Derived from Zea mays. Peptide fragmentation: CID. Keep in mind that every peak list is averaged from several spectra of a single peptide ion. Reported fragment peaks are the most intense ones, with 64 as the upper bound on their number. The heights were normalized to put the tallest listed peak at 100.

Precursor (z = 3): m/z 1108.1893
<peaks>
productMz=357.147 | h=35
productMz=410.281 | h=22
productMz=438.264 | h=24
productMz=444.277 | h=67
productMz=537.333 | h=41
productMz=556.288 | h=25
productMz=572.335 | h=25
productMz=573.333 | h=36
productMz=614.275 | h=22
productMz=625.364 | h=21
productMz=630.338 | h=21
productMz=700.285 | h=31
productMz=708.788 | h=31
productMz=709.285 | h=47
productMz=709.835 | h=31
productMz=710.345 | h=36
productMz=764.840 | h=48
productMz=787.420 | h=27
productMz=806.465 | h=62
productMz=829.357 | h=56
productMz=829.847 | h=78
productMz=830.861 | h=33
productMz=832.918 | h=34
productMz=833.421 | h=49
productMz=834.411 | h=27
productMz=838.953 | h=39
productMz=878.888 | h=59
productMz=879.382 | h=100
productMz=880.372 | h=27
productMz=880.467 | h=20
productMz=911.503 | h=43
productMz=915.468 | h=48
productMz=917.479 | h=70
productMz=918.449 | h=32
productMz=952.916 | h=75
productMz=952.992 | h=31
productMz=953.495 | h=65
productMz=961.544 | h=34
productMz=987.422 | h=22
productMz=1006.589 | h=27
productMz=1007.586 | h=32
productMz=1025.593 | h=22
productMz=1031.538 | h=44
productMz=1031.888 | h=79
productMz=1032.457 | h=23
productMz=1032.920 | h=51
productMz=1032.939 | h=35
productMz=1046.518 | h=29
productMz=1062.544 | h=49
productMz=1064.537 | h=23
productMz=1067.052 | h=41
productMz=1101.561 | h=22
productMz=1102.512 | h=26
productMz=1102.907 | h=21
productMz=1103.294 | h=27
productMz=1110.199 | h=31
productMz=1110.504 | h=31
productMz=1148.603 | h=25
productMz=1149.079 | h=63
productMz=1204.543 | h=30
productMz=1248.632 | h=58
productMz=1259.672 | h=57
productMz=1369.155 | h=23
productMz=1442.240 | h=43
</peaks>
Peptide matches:
- NLAGGSNDGN(deam)SDELALEVFC(cam)PVFGASQQPISK, uncertain
- NLAGGSN(deam)DGNSDELALEVFC(cam)PVFGASQQPISK, outside chance
- N(deam)LAGGSNDGNSDELALEVFC(cam)PVFGASQQPISK, outside chance
Peak assignments for the first candidate: 444.277 y_4 | 572.335 y_5 | 787.420 y_7 | 915.468 y_9 | 1062.544 y_10 | 709.835 y_13²⁺ | 832.918 y_15²⁺ | 1032.457 y_30³⁺ | 614.275 b_7 | 1101.561 y_20-H2O²⁺ | 1102.512 precursor-NH3³⁺ | 710.345 y_13²⁺ 13C | 833.421 y_15²⁺ 13C